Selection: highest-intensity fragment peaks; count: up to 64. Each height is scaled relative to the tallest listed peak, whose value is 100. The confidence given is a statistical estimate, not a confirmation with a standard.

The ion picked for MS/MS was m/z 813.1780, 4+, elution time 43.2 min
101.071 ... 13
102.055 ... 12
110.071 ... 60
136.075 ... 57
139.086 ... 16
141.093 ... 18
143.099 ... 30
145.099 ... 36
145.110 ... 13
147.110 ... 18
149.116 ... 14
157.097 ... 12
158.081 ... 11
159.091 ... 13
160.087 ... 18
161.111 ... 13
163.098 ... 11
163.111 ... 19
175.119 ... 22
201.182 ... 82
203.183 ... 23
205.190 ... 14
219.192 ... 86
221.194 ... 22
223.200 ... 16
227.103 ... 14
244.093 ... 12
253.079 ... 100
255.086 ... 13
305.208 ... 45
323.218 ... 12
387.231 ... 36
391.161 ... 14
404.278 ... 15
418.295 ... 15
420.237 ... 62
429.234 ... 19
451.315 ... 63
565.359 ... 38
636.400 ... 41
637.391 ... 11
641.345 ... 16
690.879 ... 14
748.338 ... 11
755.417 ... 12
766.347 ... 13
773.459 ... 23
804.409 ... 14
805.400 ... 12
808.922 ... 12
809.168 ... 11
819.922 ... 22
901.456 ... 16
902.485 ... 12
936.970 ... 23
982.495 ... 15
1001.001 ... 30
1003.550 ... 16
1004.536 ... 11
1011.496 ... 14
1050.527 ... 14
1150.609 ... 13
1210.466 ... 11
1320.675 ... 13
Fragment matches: 451.315 y1 +K[iTRAQ8plex], 565.359 y2 +N, 636.400 y3 +A, 773.459 y4 +H, 387.231 y4^2+, 902.485 y5 +E, 1003.550 y6 +T, 1150.609 y7 +F, 420.237 b1 +[iTRAQ8plex]-N[Deamidated], 641.345 b6^2+, 690.879 b7^2+ +V, 819.922 b9^2+ +EE, 901.456 b10^2+ +Y, 936.970 b11^2+ +A, 1001.001 b12^2+ +Q, 1050.527 b13^2+ +V, 808.922 parent-NH3^4+, 101.071 imm Q, 102.055 imm E, 110.071 imm H, 136.075 imm Y, 809.168 parent-NH3^4+ isotope
Candidate peptides:
#1 [iTRAQ8plex]-N[Deamidated]GNEK[iTRAQ8plex]EVEEYAQVFTEHANK[iTRAQ8plex] - very strong
Modified residues: an iTRAQ 8-plex tag on the N-terminus, deamidation on N1, an iTRAQ 8-plex tag on K5 and an iTRAQ 8-plex tag on K20
Chemical formula: C121[13C]21H221N36[15N]3O47
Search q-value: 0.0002
Observed mass: 3248.683 Da

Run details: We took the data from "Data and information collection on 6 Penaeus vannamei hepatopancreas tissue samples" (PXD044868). The sample analysed here came from Penaeus vannamei. Protease used: trypsin. What were the spectra measured on? Q Exactive HF.